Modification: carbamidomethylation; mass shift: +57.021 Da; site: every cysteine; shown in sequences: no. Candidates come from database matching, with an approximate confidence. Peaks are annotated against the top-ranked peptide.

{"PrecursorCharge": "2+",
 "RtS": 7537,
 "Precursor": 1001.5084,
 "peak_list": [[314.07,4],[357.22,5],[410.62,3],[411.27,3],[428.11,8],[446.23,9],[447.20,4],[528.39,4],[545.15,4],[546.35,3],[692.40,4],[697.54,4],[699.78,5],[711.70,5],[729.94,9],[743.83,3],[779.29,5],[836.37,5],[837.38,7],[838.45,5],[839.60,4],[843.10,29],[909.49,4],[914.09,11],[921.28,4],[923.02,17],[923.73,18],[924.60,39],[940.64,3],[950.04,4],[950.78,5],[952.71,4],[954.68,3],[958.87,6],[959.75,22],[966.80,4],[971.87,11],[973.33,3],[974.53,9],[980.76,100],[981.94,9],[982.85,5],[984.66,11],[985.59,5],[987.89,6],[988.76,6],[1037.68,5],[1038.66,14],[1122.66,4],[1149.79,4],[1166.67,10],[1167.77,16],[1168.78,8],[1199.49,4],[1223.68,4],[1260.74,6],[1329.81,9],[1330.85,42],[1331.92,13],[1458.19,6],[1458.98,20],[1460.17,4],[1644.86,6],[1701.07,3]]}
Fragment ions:
mz,ion
837.38,y7
950.78,y8
1037.68,y9
1166.67,y10
1329.81,y11
779.29,y13++
446.23,b4
545.15,b5
836.37,b7
1149.79,y10-NH3
357.22,b3-H2O
428.11,b4-H2O
Candidate: [Carbamyl]-DESAVKYESLSYLDVLK, 35%

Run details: Taxonomy: Bacillus subtilis subsp. subtilis str. 168. The digesting enzyme was trypsin. Fragmented by CID. The fragment scans are low resolution (about ±0.5 m/z).